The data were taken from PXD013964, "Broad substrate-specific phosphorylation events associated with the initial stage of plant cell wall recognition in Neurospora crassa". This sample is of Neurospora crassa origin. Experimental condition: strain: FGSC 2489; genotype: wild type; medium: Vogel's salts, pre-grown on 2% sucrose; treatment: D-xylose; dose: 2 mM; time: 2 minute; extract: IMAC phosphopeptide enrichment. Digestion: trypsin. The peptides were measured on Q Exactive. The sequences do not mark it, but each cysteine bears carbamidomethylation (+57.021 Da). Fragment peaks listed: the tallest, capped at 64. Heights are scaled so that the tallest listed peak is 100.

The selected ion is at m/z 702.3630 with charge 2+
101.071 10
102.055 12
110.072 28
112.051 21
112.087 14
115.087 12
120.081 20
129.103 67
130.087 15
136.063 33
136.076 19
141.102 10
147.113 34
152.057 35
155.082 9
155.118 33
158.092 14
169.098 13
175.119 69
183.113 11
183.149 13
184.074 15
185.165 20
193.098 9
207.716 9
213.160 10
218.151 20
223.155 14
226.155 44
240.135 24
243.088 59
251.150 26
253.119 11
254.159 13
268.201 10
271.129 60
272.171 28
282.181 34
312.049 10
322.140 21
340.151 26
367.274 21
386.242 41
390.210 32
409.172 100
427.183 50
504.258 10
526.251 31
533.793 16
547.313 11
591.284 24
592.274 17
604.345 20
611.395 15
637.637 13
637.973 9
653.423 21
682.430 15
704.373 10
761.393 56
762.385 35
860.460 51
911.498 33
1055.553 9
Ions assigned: y1 +K at 147.113, y2 +A at 218.151, y4 +PA at 386.242, y6 +PK at 611.395, y7 +A at 682.430, y10 +GGD at 911.498, b2 +VL at 213.160, y1-H2O at 129.103, y1-NH3 at 130.087, y12-H3PO4++ at 547.313, b3-H3PO4 at 282.181, a2 at 185.165
Best match: VLS[Phospho]IGGDAPKPAAK (very likely)
Mods: phosphorylation on S3
Error: -7.6 ppm
Source protein: Elongation factor 1-alpha (NCU04790, V5IKU8)
Organism: Neurospora crassa
Order not fixed by the main ion series: V1-L2, S3-I4, G5-D7, P9-K10, P11-A12